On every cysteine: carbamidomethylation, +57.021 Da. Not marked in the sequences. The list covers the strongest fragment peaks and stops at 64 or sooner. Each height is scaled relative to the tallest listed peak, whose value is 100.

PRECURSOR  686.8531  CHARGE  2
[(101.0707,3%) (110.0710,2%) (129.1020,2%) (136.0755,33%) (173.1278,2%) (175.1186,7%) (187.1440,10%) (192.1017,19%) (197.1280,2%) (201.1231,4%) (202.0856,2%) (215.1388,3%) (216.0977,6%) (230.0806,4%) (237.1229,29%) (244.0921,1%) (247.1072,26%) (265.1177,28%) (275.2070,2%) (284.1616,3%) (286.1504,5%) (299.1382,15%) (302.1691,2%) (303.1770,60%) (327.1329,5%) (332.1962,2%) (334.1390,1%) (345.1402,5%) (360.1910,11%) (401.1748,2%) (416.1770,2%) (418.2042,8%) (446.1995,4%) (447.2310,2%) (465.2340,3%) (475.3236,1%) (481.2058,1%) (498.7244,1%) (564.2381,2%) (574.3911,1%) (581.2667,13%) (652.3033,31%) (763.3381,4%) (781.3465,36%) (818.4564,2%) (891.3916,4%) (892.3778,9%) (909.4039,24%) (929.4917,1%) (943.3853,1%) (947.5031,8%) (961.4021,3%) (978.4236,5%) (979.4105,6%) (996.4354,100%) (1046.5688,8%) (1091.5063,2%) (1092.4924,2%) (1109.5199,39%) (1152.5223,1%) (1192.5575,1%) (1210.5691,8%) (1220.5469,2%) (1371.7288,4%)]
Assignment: YYVEEDVSIKK, strong, 90%
Modified residues: none; Intensity explained: 12%; Bond coverage: 6 of 10; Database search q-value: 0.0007; Neutral mass: 1371.692 Da; Residues whose order the peaks leave open: E5-D6, S8-I9
Matched peaks: y1-H2O 129.10; Imm-Y 136.08; y2 275.21; a2 299.14; b2 327.13; y4 475.32; y5 574.39; y7 818.46; y8-H2O 929.49; y8 947.50; y9 1046.57

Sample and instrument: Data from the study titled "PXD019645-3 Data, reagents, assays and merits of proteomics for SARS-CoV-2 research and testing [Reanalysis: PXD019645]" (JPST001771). Recorded for this sample: material: cells. Peptides were generated by digestion with trypsin. Instrument | Orbitrap Fusion Lumos.